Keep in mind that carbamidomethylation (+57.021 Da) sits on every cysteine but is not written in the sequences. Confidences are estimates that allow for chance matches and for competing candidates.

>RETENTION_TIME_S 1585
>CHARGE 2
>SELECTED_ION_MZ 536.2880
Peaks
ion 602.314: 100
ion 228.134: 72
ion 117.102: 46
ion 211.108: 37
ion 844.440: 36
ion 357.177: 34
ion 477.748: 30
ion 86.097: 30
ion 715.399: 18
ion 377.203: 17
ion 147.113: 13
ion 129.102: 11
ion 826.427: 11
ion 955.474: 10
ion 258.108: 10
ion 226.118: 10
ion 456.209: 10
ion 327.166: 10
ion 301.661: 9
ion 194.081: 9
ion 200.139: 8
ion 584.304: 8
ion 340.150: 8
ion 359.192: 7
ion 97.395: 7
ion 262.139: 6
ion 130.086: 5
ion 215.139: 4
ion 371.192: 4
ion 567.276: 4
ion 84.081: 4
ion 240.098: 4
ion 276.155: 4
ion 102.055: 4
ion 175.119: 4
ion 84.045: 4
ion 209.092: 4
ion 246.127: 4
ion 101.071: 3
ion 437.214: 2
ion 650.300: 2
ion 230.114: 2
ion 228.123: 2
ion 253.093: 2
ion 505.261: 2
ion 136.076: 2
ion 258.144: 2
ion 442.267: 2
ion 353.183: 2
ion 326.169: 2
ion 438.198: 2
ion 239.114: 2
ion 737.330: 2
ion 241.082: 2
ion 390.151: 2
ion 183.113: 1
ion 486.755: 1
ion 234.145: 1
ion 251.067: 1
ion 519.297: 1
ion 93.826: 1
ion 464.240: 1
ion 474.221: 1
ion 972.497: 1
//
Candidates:
1. VQEIPQTEK 0.99
Modifications: none | Chemical formula: C46H78N12O17 | Mass error: +0.6 ppm | Explained intensity: 82% | Cleavages seen: 8 of 8 | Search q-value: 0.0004 | Measured neutral mass: 1070.561 Da
Peak annotations: {"y1": 147.11, "y2": 276.16, "y3": 377.20, "y4": 505.26, "y5": 602.31, "y5^2+": 301.66, "y6": 715.40, "y7": 844.44, "y8": 972.50, "y8^2+": 486.76, "b2": 228.13, "b3": 357.18, "y1-H2O": 129.10, "y1-NH3": 130.09, "y2-H2O": 258.14, "y3-H2O": 359.19, "y5-H2O": 584.30, "y7-H2O": 826.43, "y8-NH3": 955.47, "y8-H2O^2+": 477.75, "b2-NH3": 211.11, "b3-NH3": 340.15, "a2": 200.14, "int(PQ)": 226.12, "int(QT)": 230.11, "int(QE-H2O)": 240.10, "int(QE)": 258.11, "int(PQT)": 327.17, "int(QEI-H2O)": 353.18, "int(QEI)": 371.19, "int(PQTE)": 456.21, "imm. E-H2O": 84.05, "imm. K-NH3": 84.08, "imm. L/I": 86.10, "imm. Q": 101.07, "imm. E": 102.06}

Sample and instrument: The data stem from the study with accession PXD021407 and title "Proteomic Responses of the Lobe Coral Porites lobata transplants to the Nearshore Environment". Source organism: Porites lobata. Sample details: material: coral fragment; extract: host S9 post-mitochondrial protein fraction, tryptic digest. Proteins were cut into peptides with trypsin. Spectra were acquired by HCD fragmentation; the instrument was Q Exactive.